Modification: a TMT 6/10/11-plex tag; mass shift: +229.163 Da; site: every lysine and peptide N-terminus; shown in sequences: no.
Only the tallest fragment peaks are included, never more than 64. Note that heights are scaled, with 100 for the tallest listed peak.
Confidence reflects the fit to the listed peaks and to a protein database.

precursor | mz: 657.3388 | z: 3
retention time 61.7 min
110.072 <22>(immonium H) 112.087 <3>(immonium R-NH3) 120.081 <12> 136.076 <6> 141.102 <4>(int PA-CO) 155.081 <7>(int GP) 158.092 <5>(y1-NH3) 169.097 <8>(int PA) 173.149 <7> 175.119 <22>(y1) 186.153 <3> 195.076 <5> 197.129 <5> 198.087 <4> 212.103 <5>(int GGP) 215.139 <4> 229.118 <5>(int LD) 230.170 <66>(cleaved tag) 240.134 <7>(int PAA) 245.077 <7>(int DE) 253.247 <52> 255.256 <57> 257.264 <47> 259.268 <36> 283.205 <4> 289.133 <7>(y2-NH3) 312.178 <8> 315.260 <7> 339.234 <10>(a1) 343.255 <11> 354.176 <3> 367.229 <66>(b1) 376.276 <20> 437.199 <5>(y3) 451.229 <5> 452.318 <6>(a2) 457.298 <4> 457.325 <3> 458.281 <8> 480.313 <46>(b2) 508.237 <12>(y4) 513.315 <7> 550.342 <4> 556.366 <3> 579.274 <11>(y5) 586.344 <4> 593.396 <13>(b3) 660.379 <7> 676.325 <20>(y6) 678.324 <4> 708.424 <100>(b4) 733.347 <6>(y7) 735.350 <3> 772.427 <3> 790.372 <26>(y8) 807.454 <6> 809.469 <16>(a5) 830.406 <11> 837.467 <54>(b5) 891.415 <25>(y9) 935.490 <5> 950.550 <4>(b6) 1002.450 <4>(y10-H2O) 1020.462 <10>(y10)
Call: HILDEIETGGPAAMMR
Conf.: high
Mods: only the fixed ones; Calculated monoisotopic mass: 1968.9964 Da; Precursor error: -0.9 ppm; Matched intensity: 62%; Bond coverage: 14 of 15; Protein match: STI1/HOP DP domain-containing protein (KIW84_056463, A0A9D4X3A9); Residues: 165-180; Species: Pisum sativum; Measured neutral mass: 1968.995 Da; Residues whose order the peaks leave open: none

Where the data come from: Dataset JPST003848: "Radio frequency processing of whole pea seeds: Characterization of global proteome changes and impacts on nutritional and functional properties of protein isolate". Species sampled: Lathyrus oleraceus subsp. oleraceus. Sample conditions: material: seed protein isolate. Proteolysis was carried out with trypsin. Spectrometer: Q Exactive.